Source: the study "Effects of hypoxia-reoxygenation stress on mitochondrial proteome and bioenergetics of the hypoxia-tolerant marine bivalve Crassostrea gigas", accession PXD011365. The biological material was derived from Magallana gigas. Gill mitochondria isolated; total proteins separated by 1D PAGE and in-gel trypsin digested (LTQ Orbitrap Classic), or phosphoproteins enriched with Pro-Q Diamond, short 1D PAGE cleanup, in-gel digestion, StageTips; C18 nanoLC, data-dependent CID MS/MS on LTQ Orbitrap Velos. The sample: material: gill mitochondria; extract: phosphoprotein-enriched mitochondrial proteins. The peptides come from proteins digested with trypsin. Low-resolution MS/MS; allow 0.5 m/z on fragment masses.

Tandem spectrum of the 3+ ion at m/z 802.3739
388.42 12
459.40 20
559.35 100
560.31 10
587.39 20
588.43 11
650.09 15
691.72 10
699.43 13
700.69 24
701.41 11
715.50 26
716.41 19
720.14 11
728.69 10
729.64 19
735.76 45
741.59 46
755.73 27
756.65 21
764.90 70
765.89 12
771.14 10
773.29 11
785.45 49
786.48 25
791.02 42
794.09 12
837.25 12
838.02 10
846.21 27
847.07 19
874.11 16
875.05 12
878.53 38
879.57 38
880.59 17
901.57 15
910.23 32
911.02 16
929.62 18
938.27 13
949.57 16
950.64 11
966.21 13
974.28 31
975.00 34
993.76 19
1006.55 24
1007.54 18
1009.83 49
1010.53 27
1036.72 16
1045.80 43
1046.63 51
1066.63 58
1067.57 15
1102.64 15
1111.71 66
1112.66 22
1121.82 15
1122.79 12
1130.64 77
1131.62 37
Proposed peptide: ALMSQQNGHSDETGAYQQALQK, firm, 99%
Theoretical neutral mass: 2404.1077 Da
Mass error: -3.3 ppm
Backbone bonds with an ion: 12 of 21
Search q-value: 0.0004
Protein: Mitochondrial import receptor subunit TOM70 (CGI_10009693, K1R9P5)
Taxon: Magallana gigas
Residues whose order the peaks leave open: A1-M3, S4-Q5, G8-E12, L20-K22
Peaks accounted for:
388.42 12 y3
459.40 20 y4
559.35 100 unknown
560.31 10 unknown
587.39 20 y5
588.43 11 unknown
650.09 15 b12++
691.72 10 unknown
699.43 13 unknown
700.69 24 b13++
701.41 11 unknown
715.50 26 y6
716.41 19 unknown
720.14 11 y13++ or b14-H2O++
728.69 10 unknown
729.64 19 unknown
735.76 45 unknown
741.59 46 unknown
755.73 27 unknown
756.65 21 unknown
764.90 70 unknown
765.89 12 unknown
771.14 10 unknown
773.29 11 b7
785.45 49 unknown
786.48 25 unknown
791.02 42 unknown
794.09 12 unknown
837.25 12 unknown
838.02 10 unknown
846.21 27 b16++
847.07 19 unknown
874.11 16 y16++
875.05 12 unknown
878.53 38 y7
879.57 38 unknown
880.59 17 unknown
901.57 15 unknown
910.23 32 b17++
911.02 16 unknown
929.62 18 unknown
938.27 13 y17++
949.57 16 y8
950.64 11 y8 M+1
966.21 13 unknown
974.28 31 b18++
975.00 34 unknown
993.76 19 unknown
1006.55 24 y9
1007.54 18 y9 M+1
1009.83 49 b19++
1010.53 27 unknown
1036.72 16 unknown
1045.80 43 y19++
1046.63 51 unknown
1066.63 58 unknown
1067.57 15 unknown
1102.64 15 unknown
1111.71 66 unknown
1112.66 22 unknown
1121.82 15 unknown
1122.79 12 unknown
1130.64 77 unknown
1131.62 37 unknown